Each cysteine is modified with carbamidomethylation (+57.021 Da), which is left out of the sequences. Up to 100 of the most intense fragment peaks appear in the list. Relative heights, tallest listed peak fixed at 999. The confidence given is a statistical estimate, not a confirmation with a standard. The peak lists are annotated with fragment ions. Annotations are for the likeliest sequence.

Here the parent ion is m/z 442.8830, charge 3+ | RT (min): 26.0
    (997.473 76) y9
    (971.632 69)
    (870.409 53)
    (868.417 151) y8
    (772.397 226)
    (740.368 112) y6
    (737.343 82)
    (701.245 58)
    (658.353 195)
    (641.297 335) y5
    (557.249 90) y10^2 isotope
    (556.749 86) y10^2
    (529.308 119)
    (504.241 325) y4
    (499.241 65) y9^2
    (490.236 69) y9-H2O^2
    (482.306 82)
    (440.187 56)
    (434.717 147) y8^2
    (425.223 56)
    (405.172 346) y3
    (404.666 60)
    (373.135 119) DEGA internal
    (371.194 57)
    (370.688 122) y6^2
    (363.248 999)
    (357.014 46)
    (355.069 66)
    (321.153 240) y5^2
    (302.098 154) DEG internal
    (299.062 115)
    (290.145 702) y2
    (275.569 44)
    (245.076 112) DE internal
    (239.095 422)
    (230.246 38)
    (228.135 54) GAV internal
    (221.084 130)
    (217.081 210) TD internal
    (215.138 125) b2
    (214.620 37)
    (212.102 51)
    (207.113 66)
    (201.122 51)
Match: LTDEGAVHVN[Deamidated]DR, probability 99%
Modified residues: deamidation on N10 | Chemical formula: C54H87N17O22 | Mass error: +4.5 ppm | Bonds covered: 8 of 11 | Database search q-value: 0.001 | Taxon: Homo sapiens

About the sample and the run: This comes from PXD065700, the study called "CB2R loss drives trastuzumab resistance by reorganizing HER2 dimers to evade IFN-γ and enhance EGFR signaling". Source organism: Homo sapiens. Conditions of this sample: strain: HEK293T; material: cells; genotype: HER2 and HA-CB2R overexpression. The peptides come from proteins digested with trypsin. Setup: Q Exactive, HCD.